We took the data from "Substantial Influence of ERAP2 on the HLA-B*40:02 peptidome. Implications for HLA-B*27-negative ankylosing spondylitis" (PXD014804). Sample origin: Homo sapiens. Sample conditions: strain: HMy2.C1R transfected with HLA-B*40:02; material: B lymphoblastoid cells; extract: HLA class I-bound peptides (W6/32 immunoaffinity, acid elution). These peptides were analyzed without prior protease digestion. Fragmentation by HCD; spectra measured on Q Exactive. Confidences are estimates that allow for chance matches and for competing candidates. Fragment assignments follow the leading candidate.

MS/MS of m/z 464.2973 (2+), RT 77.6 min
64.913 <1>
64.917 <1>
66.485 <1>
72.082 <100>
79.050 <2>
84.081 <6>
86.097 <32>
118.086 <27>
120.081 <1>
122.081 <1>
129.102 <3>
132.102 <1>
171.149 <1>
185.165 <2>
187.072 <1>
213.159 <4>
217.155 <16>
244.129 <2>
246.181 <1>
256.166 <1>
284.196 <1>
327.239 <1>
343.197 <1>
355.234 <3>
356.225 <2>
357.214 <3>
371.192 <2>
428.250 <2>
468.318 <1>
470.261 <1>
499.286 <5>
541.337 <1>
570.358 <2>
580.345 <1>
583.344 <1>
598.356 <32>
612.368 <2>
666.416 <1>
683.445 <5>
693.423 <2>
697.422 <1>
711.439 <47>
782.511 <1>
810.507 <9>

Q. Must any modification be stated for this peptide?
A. No, none.

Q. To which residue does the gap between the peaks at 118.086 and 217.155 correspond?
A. The step is 99.069; valine (V) has residue mass 99.068 and matches it.

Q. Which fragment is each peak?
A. imm(V) = 72.082 | imm(K-NH3) = 84.081 | imm(L/I) = 86.097 | y1 = 118.086 | internal VL-CO = 185.165 | internal VL = 213.159 | y2 = 217.155 | b2 = 244.129 | internal LAA = 256.166 | internal AVL = 284.196 | internal LAAV = 355.234 | b7^2+ = 356.225 | b3 = 357.214 | internal DLAA = 371.192 | b4 = 428.250 | b5 = 499.286 | a6 = 570.358 | b6-H2O = 580.345 | b6 = 598.356 | a7 = 683.445 | b7-H2O = 693.423 | b7 = 711.439 | a8 = 782.511 | b8 = 810.507

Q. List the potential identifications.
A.
1. KDLAAVLVV (confidence 99%)

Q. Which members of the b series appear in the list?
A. b2, b3, b4, b5, b6, b7 and b8.

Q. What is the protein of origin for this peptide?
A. NACHT, LRR and PYD domains-containing protein 2 (NLRP2, Q9NX02), residues 858 to 866 (other genes whose proteins hold it: 1).

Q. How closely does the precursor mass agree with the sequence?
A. The computed m/z is 464.2973; the error is therefore 0.0 ppm.